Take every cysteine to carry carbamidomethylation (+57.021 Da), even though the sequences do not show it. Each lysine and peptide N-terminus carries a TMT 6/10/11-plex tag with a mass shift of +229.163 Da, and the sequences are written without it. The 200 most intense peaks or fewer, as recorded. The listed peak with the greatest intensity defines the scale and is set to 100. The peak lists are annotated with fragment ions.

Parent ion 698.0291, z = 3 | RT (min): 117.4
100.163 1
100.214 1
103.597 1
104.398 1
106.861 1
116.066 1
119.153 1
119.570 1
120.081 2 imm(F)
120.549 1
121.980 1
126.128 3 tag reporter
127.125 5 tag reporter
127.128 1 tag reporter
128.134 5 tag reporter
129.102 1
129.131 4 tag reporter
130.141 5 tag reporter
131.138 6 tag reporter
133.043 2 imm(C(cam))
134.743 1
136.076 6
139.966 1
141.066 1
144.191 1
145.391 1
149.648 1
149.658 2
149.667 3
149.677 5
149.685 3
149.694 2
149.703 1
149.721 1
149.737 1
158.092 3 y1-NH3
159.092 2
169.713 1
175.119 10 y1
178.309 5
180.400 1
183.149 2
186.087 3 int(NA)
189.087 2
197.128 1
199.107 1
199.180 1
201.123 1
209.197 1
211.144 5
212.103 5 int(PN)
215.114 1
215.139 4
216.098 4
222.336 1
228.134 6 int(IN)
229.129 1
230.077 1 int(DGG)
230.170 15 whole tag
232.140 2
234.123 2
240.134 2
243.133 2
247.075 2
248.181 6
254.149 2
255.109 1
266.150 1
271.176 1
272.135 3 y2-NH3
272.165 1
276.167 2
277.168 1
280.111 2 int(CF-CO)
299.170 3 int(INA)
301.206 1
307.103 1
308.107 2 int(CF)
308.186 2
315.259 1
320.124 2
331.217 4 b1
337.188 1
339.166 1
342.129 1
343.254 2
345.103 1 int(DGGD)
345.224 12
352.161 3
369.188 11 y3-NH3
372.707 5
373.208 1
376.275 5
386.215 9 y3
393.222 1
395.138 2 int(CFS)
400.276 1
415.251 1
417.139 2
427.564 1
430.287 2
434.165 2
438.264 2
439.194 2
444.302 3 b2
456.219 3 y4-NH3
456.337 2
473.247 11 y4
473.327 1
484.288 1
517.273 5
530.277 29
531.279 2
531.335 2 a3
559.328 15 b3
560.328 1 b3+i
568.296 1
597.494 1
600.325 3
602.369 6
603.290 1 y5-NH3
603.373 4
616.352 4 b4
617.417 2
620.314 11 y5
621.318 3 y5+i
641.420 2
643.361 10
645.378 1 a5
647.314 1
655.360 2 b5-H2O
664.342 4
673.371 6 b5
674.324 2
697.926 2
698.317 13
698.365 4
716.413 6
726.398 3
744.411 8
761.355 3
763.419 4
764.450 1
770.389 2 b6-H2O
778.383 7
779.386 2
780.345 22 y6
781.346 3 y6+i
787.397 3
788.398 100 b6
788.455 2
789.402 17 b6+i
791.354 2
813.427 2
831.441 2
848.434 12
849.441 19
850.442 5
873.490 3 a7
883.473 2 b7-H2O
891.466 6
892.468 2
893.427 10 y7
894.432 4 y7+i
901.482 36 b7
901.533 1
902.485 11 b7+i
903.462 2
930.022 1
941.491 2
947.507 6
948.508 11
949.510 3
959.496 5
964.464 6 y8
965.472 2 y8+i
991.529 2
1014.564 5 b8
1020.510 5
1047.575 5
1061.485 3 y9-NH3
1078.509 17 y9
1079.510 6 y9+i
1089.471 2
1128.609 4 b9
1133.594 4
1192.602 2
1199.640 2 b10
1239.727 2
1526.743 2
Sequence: TLDGGDIINALCFSPNR
Probability: 0.99
Mass error: +1.6 ppm; Explained intensity: 52%; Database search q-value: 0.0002; Protein's organism: Mus musculus; Observed mass: 2091.065 Da; Peptide ends: one end was not made by the enzyme

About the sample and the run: Material from Mus musculus was analysed. Experimental condition: material: jejunal tissue. Peptides were produced with trypsin as the protease. The mass spectrometer used was Orbitrap Fusion Lumos, with HCD as the fragmentation method.